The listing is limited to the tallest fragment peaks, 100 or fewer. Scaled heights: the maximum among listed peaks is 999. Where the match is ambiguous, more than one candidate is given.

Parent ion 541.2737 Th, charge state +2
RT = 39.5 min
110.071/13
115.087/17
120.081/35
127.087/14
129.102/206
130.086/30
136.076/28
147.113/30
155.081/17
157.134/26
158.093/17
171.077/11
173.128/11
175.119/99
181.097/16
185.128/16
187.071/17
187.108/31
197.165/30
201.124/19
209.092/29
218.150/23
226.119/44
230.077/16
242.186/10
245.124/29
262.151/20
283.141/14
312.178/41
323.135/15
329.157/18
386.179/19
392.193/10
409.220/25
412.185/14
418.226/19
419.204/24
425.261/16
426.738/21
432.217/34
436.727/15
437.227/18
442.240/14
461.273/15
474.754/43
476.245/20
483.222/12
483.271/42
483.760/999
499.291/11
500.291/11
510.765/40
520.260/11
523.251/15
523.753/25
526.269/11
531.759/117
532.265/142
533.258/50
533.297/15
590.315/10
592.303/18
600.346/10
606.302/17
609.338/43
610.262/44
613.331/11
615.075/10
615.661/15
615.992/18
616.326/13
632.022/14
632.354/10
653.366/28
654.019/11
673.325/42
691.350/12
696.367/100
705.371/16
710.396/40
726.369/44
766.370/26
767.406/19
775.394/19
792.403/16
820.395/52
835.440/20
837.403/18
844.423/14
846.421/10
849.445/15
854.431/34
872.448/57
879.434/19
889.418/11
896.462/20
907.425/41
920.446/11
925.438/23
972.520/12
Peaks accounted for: {"175.119": "y1", "262.151": "y2", "409.220": "y3", "609.338": "y5", "696.367": "y6", "426.738": "y7^2", "483.760": "y8^2", "230.077": "b2", "386.179": "b3", "673.325": "b6", "820.395": "b7", "907.425": "b8", "158.093": "y1-17", "245.124": "y2-17", "392.193": "y3-17", "835.440": "y7-17", "418.226": "y7-17^2", "474.754": "y8-18^2", "889.418": "b8-18", "792.403": "a7", "879.434": "a8", "532.265": "p-18^2", "173.128": "internal-SL-28", "201.124": "internal-SL", "120.081": "Imm-F"}
Possible sequences:
  DNRSSLFSR (confidence 99%)
Modified residues: none
Elemental formula: C44H72N16O16
Explained intensity: 50%
Bond coverage: 7 of 8
Measured neutral mass: 1080.533 Da

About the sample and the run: Species sampled: Homo sapiens. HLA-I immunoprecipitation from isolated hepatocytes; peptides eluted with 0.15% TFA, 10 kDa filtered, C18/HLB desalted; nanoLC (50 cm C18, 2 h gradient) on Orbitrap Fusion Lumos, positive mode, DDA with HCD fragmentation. Conditions of this sample: extract: HLA-I bound peptides (immunoprecipitation). Digestion protocol: none (no protease). MS2 spectra: HCD, acquired on Orbitrap Fusion Lumos.